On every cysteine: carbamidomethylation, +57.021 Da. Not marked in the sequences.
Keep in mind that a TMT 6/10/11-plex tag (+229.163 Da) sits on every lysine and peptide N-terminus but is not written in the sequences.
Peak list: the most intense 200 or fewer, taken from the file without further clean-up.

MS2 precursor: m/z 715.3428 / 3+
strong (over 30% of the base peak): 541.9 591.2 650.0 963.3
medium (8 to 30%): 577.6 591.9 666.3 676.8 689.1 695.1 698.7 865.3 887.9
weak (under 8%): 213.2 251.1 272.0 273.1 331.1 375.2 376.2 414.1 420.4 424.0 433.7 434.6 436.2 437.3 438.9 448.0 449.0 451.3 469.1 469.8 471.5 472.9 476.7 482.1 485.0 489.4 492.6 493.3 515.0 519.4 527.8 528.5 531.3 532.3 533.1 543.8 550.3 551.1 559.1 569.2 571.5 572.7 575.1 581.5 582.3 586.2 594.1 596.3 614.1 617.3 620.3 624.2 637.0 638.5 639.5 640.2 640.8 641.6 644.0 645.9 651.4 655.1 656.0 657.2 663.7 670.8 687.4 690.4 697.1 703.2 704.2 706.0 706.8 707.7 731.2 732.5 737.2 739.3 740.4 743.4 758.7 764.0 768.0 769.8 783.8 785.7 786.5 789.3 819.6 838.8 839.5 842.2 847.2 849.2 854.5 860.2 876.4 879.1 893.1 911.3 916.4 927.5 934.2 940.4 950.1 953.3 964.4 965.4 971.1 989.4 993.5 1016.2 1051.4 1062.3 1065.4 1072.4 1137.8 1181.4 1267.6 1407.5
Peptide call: RWS[Phospho]TELVPEGLQS[Phospho]PR - more likely than not / RWST[Phospho]ELVPEGLQS[Phospho]PR - less likely
Same sequence; the site is what is uncertain.
Protein match: Unconventional myosin-IXa (MYO9A, B2RTY4)
Location: 1305-1319
Protein's organism: Homo sapiens
Precursor neutral mass: 2143.007 Da
Matched peaks, taking the likeliest candidate: y4-H3PO4 at 469.1, b6++ at 541.9, b7++ or b8-H3PO4++ at 591.2, y6 at 737.2, y8-H3PO4 at 865.3, b13-H3PO4++ at 887.9, y8 at 963.3, y8 iso1 at 964.4

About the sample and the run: Sample: Homo sapiens. Conditions of this sample: material: liver biopsy; clinical group: chronic hepatitis C virus infection; treatment: before and after direct-acting antiviral therapy mixed in TMT plex. Run on Orbitrap Fusion. Fragment tolerance: 0.5 m/z.